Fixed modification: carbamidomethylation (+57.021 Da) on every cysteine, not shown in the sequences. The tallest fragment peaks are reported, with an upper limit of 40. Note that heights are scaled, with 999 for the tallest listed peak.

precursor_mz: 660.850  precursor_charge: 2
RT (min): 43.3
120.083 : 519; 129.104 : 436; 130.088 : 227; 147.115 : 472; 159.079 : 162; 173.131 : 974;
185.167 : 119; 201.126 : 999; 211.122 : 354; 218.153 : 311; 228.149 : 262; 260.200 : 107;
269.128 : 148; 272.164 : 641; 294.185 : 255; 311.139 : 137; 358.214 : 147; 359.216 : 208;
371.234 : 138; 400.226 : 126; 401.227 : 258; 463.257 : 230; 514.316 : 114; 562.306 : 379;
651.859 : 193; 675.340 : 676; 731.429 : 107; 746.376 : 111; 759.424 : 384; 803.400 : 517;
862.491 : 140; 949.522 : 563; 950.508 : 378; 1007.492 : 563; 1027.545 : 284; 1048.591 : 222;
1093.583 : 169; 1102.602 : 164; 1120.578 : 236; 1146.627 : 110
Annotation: 120.083 -> imm F | 129.104 -> y1-H2O | 130.088 -> y1-NH3 | 147.115 -> y1 | 159.079 -> int. GT | 173.131 -> a2 | 201.126 -> b2 | 371.234 -> b4 | 463.257 -> y5 | 675.340 -> y7 | 746.376 -> y8 | 803.400 -> y9 | 1007.492 -> y11 | 1120.578 -> y12
Plausible peptides:
1. TVIGFGAPN(deam)AGTSK (almost certain)
PTMs: deamidation on N9
Monoisotopic mass: 1319.6721 Da
Precursor neutral mass: 1319.685 Da
Stretches of unproven order: T1-V2, P8-N9, A10-S13

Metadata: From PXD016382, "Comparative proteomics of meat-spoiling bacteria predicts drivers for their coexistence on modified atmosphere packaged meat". Conditions of this sample: material: bacterial cells; medium: meat simulation medium; time: exponential growth phase. Digestion of the proteins employed trypsin. The mass spectrometer used was Q Exactive HF-X, with HCD as the fragmentation method.